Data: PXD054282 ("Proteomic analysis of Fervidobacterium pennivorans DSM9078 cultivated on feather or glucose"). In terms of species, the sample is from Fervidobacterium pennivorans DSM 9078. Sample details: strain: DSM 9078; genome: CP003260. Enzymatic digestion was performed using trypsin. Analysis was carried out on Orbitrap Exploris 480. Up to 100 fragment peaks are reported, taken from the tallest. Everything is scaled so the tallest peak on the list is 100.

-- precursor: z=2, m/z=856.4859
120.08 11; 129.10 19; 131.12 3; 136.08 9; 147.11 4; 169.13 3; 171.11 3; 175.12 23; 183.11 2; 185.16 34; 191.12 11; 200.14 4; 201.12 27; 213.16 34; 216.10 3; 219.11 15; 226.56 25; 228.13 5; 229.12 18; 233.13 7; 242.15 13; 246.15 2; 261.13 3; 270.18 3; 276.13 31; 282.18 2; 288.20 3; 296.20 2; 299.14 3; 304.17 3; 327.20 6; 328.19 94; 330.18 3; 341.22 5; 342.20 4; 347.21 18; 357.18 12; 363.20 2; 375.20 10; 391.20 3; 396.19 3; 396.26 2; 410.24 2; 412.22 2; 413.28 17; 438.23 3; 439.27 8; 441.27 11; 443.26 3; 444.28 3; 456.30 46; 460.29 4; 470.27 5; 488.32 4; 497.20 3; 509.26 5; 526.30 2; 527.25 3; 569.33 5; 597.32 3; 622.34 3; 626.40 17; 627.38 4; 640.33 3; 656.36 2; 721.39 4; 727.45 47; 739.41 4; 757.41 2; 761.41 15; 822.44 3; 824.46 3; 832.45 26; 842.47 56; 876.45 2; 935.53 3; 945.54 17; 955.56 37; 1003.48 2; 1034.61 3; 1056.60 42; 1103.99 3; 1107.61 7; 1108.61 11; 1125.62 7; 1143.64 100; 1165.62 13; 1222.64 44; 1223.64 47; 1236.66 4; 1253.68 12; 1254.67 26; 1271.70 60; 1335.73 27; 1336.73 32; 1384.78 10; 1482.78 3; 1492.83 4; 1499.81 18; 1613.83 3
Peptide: VLN(deam)IQSTIDTGLPAIR (uncertain) or VLN(deam)IQSTIDTGLPALR (uncertain)
Measured neutral mass: 1710.957 Da
Peak assignments for the first candidate:
175.12: y(1)
288.20: y(2)
456.30: y(4)
626.40: y(6)
727.45: y(7)
842.47: y(8)
955.56: y(9)
1056.60: y(10)
1143.64: y(11)
1271.70: y(12)
1384.78: y(13)
1499.81: y(14)
213.16: b(2)
328.19: b(3)
441.27: b(4)
569.33: b(5)
656.36: b(6)
757.41: b(7)
439.27: y(4)-NH3
824.46: y(8)-H2O
1125.62: y(11)-H2O
1253.68: y(12)-H2O
1254.67: y(12)-NH3
1482.78: y(14)-NH3
1335.73: b(13)-H2O
185.16: a(2)
413.28: a(4)
171.11: int. GL
201.12: int. LN(deam)-CO
216.10: int. QS
229.12: int. LN(deam)
242.15: int. IQ
282.18: int. LPA
342.20: int. LN(deam)I
357.18: int. N(deam)IQ
1336.73: b(13)-H2O 13C